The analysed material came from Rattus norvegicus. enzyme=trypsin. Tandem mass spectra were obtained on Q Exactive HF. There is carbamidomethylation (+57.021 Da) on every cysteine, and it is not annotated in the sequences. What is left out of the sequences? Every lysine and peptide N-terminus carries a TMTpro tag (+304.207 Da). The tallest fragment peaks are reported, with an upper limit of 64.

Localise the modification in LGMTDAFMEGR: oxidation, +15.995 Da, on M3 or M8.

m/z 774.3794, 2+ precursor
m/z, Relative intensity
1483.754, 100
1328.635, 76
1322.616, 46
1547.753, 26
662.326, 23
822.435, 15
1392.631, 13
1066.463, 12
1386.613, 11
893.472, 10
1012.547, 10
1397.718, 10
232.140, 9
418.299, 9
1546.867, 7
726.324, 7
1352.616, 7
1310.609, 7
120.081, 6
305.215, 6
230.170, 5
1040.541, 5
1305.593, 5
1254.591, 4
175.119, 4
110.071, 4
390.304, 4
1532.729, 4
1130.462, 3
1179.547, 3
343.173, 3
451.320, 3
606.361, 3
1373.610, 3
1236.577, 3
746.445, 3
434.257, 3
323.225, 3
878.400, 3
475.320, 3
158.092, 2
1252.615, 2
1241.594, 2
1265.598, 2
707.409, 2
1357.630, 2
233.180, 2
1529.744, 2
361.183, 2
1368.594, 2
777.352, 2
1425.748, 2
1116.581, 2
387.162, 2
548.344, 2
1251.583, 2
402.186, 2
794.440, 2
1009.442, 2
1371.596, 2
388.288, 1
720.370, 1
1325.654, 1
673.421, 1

Judged by y6 at 726.324, b5 at 822.435 and b6 at 893.472, the fit is to M8 and not to M3. The answer is M8, corresponding to LGMTDAFM(ox)EGR.

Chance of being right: 99%
Peak annotations: 175.119 is y1, 232.140 is y2, 361.183 is y3, 726.324 is y6, 1130.462 is y10, 418.299 is b1, 475.320 is b2, 606.361 is b3, 707.409 is b4, 822.435 is b5, 893.472 is b6, 1040.541 is b7, 158.092 is y1-NH3, 343.173 is y3-H2O, 662.326 is y6-CH4SO, 777.352 is y7-CH4SO, 878.400 is y8-CH4SO, 1009.442 is y9-CH4SO, 1066.463 is y10-CH4SO, 1252.615 is b9-CH4SO, 390.304 is a1, 794.440 is a5, 1012.547 is a7, 1547.753 is p, 120.081 is F immonium, 305.215 is cleaved tag